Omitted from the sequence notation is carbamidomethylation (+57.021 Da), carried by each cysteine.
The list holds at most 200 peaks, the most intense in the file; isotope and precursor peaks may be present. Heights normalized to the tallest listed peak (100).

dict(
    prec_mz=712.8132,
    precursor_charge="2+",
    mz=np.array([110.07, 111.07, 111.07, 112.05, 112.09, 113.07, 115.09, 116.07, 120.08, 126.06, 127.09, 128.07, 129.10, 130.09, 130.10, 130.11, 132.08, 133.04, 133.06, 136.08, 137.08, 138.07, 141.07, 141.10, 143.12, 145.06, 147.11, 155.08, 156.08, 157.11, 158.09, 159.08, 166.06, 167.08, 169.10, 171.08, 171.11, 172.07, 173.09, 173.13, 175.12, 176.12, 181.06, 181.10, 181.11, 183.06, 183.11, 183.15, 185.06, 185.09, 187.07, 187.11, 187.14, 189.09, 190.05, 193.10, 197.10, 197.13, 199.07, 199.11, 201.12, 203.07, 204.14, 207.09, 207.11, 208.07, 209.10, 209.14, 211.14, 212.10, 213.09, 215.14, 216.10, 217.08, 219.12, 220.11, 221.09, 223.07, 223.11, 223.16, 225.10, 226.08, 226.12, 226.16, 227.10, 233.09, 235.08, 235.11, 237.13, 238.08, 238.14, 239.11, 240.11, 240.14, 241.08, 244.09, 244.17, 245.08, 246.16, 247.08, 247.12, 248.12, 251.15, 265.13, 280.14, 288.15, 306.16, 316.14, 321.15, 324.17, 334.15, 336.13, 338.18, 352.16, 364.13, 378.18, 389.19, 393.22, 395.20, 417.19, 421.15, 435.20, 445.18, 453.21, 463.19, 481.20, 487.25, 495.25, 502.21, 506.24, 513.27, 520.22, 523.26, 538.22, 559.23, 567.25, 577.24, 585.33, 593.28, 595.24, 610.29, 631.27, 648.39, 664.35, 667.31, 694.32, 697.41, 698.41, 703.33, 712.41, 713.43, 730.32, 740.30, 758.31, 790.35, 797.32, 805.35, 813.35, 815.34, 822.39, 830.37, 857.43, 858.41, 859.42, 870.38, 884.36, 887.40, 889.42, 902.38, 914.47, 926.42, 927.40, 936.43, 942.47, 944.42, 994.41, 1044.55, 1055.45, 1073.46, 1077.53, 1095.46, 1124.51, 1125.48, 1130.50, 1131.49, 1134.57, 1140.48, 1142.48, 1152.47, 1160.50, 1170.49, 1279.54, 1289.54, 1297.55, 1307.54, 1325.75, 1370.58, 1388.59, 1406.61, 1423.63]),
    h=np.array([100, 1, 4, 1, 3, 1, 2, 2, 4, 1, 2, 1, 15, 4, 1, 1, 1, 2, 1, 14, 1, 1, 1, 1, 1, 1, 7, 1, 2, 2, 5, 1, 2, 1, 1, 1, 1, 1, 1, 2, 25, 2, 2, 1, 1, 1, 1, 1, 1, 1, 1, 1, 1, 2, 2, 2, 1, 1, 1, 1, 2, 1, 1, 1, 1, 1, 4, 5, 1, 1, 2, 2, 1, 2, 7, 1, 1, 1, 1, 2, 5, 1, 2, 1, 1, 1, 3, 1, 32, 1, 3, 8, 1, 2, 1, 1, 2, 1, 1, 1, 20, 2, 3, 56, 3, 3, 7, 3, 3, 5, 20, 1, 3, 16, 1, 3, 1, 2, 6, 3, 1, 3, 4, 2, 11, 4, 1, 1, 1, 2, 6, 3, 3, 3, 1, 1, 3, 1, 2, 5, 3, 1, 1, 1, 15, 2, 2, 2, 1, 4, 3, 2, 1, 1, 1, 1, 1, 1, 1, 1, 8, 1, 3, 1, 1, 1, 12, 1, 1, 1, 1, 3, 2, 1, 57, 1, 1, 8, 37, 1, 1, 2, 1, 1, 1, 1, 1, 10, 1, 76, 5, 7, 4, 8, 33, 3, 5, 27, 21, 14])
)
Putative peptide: [Formyl]-VHSEGGYGSQGYR - 90%
Elemental formula: C60H85N19O22
Monoisotopic mass: 1423.6117 Da
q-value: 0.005
Neutral mass: 1423.612 Da
Stretches of unproven order: none
Annotated peaks:
imm. H	110.07
imm. H iso1	111.07
imm. R-17	112.09
b1	128.07
imm. Y	136.08
imm. Y iso1	137.08
internal GS	145.06
y1-18	157.11
y1-17	158.09
internal EG-28	159.08
y1	175.12
y1 iso1	176.12
internal EG	187.07
internal SE-28	189.09
internal GY-28	193.10
internal HS-28	197.10
internal SE-18	199.07
internal HS-18	207.09
internal SQ	216.10
internal SE	217.08
internal GY	221.09
internal HS	225.10
internal EGG-18	226.08
a2	237.13
a2 iso1	238.14
internal EGG	244.09
b2-18	247.12
b2-18 iso1	248.12
b2	265.13
y2-17	321.15
a3	324.17
b3-18	334.15
y2	338.18
b3	352.16
y3-17	378.18
y3	395.20
y8-18^2	435.20
b4-18	463.19
b4	481.20
y4-17	506.24
b5-18	520.22
y4	523.26
b5	538.22
a6	567.25
b6-18	577.24
b6	595.24
y5	610.29
y6	667.31
b7-18	740.30
b7	758.31
b8-18	797.32
y7-17	813.35
b8	815.34
y7	830.37
y8-17	870.38
b9-18	884.36
y8	887.40
y9-18	926.42
y9-17	927.40
y9	944.42
y10-18	1055.45
y10	1073.46
y11-18	1142.48
y11	1160.50
y12-18	1279.54
y12	1297.55

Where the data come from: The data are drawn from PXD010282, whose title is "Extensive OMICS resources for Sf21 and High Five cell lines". Organisms in this study: Spodoptera frugiperda and Trichoplusia ni. Sample conditions: strain: Sf21; material: cells; extract: tryptic peptides, high pH reversed-phase prefractionated; method: MaxQuant Andromeda peak list, HCD FTMS. Proteins were proteolysed with trypsin. The peak lists were processed by MaxQuant, which moves fragments of known charge to their 1+ m/z.